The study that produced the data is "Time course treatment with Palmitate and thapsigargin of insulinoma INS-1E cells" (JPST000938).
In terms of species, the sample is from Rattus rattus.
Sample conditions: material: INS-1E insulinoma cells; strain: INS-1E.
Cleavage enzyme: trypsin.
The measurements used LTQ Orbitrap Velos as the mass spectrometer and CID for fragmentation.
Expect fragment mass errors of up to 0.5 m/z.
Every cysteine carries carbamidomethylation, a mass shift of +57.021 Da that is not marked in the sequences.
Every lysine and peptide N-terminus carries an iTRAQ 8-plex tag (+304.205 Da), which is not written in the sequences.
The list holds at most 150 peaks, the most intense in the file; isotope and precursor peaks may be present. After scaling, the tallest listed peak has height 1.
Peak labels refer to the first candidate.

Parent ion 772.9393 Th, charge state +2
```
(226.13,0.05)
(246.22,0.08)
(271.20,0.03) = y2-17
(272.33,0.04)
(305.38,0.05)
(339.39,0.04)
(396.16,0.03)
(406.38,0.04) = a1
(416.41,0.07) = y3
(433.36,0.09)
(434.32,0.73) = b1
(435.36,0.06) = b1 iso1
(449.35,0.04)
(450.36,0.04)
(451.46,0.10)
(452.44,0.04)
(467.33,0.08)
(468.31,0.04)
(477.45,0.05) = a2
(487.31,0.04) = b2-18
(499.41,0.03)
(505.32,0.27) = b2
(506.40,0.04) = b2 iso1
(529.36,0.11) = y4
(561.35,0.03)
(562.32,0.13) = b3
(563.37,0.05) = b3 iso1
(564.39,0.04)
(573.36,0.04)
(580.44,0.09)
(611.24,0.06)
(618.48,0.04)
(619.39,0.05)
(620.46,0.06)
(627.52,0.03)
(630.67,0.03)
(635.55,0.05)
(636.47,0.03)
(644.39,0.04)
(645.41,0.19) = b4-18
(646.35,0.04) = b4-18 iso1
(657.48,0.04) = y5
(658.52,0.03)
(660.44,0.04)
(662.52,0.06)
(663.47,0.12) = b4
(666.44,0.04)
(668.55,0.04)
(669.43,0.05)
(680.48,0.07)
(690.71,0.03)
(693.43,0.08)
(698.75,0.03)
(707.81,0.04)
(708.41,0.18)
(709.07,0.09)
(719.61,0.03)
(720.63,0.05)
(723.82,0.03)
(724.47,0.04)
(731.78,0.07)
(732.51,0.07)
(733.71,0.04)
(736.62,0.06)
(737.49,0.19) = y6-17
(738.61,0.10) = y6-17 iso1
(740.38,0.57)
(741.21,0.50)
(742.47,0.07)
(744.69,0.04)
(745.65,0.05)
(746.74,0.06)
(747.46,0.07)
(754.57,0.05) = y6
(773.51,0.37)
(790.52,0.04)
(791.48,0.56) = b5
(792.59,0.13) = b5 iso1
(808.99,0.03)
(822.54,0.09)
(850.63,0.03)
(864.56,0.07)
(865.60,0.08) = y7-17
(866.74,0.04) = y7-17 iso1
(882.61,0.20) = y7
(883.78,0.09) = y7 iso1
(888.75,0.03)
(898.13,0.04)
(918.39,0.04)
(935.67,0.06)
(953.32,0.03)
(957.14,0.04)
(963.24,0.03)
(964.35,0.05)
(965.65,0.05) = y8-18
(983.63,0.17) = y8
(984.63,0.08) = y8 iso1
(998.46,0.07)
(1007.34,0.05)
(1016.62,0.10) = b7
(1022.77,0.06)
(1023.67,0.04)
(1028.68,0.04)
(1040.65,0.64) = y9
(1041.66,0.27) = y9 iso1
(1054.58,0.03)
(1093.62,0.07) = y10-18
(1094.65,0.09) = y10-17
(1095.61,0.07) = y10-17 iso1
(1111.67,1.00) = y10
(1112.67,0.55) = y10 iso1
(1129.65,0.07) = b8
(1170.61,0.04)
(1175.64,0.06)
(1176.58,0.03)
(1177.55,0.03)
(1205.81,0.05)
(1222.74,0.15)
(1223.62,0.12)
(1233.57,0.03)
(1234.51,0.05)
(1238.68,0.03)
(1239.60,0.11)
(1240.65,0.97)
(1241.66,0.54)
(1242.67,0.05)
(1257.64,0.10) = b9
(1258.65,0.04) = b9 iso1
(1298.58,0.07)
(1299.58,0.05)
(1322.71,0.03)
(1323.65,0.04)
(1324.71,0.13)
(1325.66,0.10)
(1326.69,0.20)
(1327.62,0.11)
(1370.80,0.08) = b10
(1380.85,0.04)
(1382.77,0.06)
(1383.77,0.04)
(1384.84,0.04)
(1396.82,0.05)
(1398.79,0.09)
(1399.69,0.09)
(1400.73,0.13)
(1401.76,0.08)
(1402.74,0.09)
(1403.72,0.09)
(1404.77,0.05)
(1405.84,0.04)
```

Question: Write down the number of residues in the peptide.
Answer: Peptide length = 11 residues.

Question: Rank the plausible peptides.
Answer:
  EAGTQPQLQIR - confident, 99%

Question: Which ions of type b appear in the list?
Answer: b1, b2, b3, b4, b5, b7, b8, b9 and b10.